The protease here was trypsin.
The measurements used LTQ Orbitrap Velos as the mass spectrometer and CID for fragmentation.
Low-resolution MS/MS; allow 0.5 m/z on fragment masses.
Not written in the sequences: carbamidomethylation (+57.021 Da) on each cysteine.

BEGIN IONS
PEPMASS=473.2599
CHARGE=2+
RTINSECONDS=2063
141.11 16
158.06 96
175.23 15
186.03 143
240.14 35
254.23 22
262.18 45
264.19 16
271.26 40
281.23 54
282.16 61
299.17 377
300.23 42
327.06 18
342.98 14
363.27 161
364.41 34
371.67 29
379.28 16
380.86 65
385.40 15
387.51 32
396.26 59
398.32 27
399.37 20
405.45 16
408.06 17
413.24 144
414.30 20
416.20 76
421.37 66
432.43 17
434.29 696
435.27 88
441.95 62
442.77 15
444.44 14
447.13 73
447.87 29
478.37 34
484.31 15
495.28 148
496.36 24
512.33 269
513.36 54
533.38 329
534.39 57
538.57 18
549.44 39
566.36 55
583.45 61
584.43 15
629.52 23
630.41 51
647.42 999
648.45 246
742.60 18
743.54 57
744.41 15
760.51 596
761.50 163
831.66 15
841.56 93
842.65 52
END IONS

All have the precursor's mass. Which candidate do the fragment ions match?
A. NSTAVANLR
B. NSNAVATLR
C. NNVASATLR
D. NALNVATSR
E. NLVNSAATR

D - NALNVATSR.

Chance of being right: 99%
Fragment annotation:
mz,ion
262.18,y2
363.27,y3
434.29,y4
533.38,y5
647.42,y6
760.51,y7
380.86,y7^2
186.03,b2
299.17,b3
413.24,b4
512.33,b5
583.45,b6
630.41,y6-NH3
281.23,b3-H2O
282.16,b3-NH3
396.26,b4-NH3
495.28,b5-NH3
566.36,b6-NH3
271.26,a3
158.06,a2 or y1-NH3
364.41,y3 isotope
414.30,b4 isotope
435.27,y4 isotope
496.36,b5-NH3 isotope
513.36,b5 isotope
534.39,y5 isotope
584.43,b6 isotope
648.45,y6 isotope
761.50,y7 isotope